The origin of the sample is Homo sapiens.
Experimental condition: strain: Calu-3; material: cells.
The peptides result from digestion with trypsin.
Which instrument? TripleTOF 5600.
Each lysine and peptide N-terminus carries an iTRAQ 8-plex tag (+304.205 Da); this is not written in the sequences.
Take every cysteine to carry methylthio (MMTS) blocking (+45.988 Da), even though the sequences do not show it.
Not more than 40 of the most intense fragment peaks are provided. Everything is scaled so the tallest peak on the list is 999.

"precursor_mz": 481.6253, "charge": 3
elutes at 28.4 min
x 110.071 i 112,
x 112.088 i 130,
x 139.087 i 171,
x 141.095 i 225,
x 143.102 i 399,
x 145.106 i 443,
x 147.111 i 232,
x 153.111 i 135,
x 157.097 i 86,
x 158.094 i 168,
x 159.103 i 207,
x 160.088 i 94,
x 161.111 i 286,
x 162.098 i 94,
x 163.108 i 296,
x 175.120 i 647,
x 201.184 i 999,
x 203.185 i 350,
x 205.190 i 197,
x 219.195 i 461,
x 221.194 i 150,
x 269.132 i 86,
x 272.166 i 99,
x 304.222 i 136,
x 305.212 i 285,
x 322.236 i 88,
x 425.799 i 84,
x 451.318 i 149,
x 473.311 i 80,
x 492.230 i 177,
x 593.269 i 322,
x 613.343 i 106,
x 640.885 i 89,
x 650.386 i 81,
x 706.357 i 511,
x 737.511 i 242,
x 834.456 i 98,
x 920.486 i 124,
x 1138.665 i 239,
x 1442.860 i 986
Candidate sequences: {"KLTGMER": "95%"}
PTMs: only the fixed ones
Theoretical neutral mass: 1441.8536 Da
Error: +0.3 ppm
Intensity explained: 36%
Cleavages seen: 4 of 6
Organism: Homo sapiens
Precursor neutral mass: 1441.854 Da
Order taken from the database: G4-E6
Peak identities: y1 +R (175.120), y4 +GME (492.230), y5 +T (593.269), y6 +L (706.357), b1 +K (737.511), b2(2+) +L (425.799), y1-NH3 (158.094), precursor (1442.860), Imm-R-NH3 (112.088), cleaved tag (305.212)